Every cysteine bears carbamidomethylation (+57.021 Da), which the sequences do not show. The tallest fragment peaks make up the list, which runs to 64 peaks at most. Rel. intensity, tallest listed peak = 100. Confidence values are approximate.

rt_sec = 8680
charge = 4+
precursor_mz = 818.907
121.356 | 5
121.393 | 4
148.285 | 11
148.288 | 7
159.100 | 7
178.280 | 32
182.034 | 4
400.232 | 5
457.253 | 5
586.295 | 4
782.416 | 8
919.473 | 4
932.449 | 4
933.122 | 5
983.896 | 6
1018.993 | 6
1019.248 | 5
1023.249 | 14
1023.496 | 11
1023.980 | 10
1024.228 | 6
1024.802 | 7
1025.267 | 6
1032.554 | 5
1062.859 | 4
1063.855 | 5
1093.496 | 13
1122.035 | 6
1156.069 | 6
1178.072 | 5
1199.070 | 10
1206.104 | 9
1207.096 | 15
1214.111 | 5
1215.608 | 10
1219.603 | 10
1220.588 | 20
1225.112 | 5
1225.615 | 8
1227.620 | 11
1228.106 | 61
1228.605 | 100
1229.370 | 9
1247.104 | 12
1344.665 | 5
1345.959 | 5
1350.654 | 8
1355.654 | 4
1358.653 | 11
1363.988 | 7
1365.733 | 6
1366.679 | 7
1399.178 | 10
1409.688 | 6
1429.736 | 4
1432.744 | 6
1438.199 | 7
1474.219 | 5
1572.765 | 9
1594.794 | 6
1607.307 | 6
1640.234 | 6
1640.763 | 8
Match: AFLMEQDPENDFLVTSHIHLHVPEGATPK - 0.60; alternatively none of these - 0.40
Precursor neutral mass: 3271.599 Da
Assignments: 400.232: z4, 457.253: z5 +G, 586.295: z6 +E, 782.416: z8 +VP, 919.473: z9 +H, 1032.554: z10 +L, 1178.072: c20++, 1344.665: c23++ +HVP

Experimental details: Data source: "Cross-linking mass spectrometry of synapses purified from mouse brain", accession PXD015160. The material is from Mus musculus. Cross-linking mass spectrometry of mouse hippocampal synaptosomes cross-linked with DSSO to map synaptic protein complexes. Three biologically independent replicates were analysed, each fractionated by strong cation exchange. Sample conditions: material: hippocampal synaptosomes; treatment: DSSO cross-linking. Digested with trypsin. Run on LTQ Orbitrap, fragmented with ETD.